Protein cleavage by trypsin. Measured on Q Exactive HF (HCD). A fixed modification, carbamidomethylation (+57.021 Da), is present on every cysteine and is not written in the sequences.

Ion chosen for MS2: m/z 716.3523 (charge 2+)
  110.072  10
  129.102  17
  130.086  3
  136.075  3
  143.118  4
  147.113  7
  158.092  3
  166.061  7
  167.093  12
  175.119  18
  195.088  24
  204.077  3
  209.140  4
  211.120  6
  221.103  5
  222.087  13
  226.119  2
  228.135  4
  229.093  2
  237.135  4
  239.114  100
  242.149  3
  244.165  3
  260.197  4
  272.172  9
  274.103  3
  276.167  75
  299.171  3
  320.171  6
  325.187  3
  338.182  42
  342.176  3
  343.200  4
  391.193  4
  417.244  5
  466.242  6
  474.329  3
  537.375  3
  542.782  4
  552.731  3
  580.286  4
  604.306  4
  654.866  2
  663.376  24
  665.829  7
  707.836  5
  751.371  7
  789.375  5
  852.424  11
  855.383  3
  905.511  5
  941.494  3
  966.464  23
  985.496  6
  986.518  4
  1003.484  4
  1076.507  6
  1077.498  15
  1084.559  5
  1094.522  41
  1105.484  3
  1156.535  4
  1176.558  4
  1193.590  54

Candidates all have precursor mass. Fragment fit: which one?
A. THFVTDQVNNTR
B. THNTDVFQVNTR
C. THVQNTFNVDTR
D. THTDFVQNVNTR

C = THVQNTFNVDTR. b and y ion matches: 6 for A, 6 for B, 15 for C and 6 for D.

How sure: almost certain, 99%
Ion assignments: 175.119 y1, 276.167 y2, 391.193 y3, 604.306 y5, 751.371 y6, 852.424 y7, 966.464 y8, 1094.522 y9, 1193.590 y10, 665.829 y11++, 239.114 b2, 338.182 b3, 466.242 b4, 580.286 b5, 1156.535 b10, 158.092 y1-NH3, 1076.507 y9-H2O, 1077.498 y9-NH3, 1176.558 y10-NH3, 221.103 b2-H2O, 320.171 b3-H2O, 211.120 a2, 707.836 precursor-NH3++, 209.140 int(HV-CO), 228.135 int(VQ), 237.135 int(HV), 342.176 int(VQN), 110.072 immonium H